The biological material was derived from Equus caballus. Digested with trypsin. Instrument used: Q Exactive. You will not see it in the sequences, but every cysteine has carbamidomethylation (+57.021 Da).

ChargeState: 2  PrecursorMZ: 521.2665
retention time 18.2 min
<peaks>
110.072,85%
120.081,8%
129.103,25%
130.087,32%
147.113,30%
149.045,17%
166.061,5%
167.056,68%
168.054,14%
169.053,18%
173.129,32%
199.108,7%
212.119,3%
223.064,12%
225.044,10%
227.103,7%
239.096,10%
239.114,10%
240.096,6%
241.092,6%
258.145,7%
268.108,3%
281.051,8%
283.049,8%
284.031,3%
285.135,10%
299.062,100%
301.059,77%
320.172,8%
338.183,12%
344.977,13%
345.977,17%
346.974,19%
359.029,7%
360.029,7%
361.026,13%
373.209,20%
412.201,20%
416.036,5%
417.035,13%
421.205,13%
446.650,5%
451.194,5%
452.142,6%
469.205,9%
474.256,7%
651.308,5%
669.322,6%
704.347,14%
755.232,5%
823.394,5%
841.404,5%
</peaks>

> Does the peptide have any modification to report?
Negative.

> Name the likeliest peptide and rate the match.
SLHTETPEK [99%]

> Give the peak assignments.
y1+ (147.11) | y3+ (373.21) | y4+ (474.26) | y6+ (704.35) | y7+ (841.40) | y7++ (421.21) | b3+ (338.18) | b6+ (669.32) | y1-H2O+ (129.10) | y1-NH3+ (130.09) | y2-H2O+ (258.15) | y7-H2O+ (823.39) | y7-H2O++ (412.20) | b3-H2O+ (320.17) | b6-H2O+ (651.31) | a2+ (173.13) | int. HTET (469.21) | immonium H (110.07)

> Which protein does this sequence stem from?
Alpha-2-macroglobulin (A2M, F6QAD8), residues 38 to 46.